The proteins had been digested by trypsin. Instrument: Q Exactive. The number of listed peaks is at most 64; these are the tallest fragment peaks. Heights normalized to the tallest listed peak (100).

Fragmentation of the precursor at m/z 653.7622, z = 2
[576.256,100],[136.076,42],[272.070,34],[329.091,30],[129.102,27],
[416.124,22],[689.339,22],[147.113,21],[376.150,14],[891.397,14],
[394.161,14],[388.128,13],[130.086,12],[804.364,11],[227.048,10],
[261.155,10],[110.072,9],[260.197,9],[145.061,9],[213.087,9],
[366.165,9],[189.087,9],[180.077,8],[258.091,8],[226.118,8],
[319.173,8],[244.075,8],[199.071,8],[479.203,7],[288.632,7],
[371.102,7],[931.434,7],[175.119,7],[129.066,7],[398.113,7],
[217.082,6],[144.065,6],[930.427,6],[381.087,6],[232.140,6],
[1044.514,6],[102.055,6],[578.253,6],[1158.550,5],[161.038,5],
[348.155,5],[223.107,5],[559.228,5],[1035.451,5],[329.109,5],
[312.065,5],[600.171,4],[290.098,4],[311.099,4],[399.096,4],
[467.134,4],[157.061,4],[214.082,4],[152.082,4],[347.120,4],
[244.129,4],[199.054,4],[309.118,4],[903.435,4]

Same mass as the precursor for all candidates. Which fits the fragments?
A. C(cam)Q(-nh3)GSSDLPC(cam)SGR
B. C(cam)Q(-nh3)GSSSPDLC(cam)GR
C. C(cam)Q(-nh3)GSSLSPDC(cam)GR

Best fit: A
The b and y ions that match come to 12 for A, 8 for B and 8 for C.

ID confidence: 0.90
Peak annotations: 175.119 y1 | 232.140 y2 | 319.173 y3 | 479.203 y4 | 576.256 y5 | 689.339 y6 | 804.364 y7 | 891.397 y8 | 1035.451 y10 | 272.070 b2 | 329.091 b3 | 416.124 b4 | 559.228 y5-17 | 312.065 b3-17 | 398.113 b4-18 | 399.096 b4-17 | 600.171 b6-18 | 244.075 a2 | 388.128 a4 | 145.061 int(GS) | 258.091 int(PC(cam)) | 290.098 int(SSD) | 347.120 int(GSSD)